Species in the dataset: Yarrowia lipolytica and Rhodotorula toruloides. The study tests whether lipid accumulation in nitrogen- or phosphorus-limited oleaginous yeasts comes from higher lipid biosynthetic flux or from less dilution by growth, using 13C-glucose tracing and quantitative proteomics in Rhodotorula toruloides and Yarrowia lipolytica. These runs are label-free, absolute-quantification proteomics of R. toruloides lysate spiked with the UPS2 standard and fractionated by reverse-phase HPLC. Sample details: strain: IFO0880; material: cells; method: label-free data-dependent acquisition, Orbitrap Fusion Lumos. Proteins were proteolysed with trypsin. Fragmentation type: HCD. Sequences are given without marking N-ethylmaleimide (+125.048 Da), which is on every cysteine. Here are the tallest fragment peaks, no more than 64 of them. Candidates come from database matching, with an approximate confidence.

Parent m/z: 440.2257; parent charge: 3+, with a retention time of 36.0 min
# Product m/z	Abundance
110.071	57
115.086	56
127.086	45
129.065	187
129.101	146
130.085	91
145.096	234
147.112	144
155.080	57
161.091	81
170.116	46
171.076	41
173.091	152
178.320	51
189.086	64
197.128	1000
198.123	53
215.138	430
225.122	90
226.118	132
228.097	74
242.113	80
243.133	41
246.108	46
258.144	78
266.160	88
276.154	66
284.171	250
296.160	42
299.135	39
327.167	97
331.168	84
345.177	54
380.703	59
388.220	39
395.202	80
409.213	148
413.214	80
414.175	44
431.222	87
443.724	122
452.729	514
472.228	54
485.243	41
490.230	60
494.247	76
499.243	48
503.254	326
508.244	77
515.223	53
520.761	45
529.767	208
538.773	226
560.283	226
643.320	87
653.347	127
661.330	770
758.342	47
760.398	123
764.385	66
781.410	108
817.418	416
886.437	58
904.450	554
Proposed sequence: EIATSGVTFEHK, probability 99%
Modified residues: none
Elemental formula: C58H91N15O20
Calculated monoisotopic mass: 1317.6565 Da
Precursor error: -0.9 ppm
Share of listed intensity explained: 71%
Backbone bonds with an ion: 10 of 11
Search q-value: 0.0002
Measured neutral mass: 1317.655 Da
Order taken from the database: E1-I2
Fragment annotation:
y5: 661.330
y8: 904.450
y8(2+): 452.729
a2: 215.138
y7: 817.418
y9(2+): 503.254
y2: 284.171
internal AT-28: 145.096
y4: 560.283
y10(2+): 538.773
y10-18(2+): 529.767
internal AT: 173.091
y7(2+): 409.213
y1-18: 129.101
y1: 147.112
y6: 760.398
y8-18(2+): 443.724
y1-17: 130.085
b2-18: 225.122
y2-18: 266.160
y5-18: 643.320
y5(2+): 331.168
internal TS-28: 161.091
y3-18: 395.202
y3: 413.214
internal GVT: 258.144
y9-18(2+): 494.247
internal TSG-18: 228.097
internal TS: 189.086
y6(2+): 380.703
y8-18: 886.437
internal AT-18: 155.080
immonium H: 110.071
internal TSGV: 345.177
internal TFEH: 515.223
internal TSG: 246.108
internal FEH: 414.175
b3-18: 296.160
internal TS-18: 171.076
b2: 243.133